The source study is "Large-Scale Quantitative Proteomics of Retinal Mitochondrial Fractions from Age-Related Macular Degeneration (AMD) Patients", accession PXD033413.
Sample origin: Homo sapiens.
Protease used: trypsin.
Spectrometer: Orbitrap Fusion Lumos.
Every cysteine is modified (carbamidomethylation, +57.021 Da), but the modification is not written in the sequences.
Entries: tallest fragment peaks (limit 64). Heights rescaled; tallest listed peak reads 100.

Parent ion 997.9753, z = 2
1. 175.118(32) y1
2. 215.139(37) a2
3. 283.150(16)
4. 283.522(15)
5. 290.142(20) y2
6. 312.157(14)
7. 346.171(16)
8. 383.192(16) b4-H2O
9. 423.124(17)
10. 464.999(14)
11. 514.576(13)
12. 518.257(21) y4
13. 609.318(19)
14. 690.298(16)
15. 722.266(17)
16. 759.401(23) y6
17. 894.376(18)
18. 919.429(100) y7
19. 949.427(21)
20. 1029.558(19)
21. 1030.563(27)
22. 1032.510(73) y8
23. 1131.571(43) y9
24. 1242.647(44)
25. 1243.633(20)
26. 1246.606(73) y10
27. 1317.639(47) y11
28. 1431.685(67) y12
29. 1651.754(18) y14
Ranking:
  ELTGYNADVICLQEVDR: 0.99
Mass error: -2.7 ppm
Intensity explained: 65%
Taxon: Homo sapiens
Precursor neutral mass: 1993.936 Da
Stretches of unproven order: E1-T3, G4-Y5, L12-Q13, E14-V15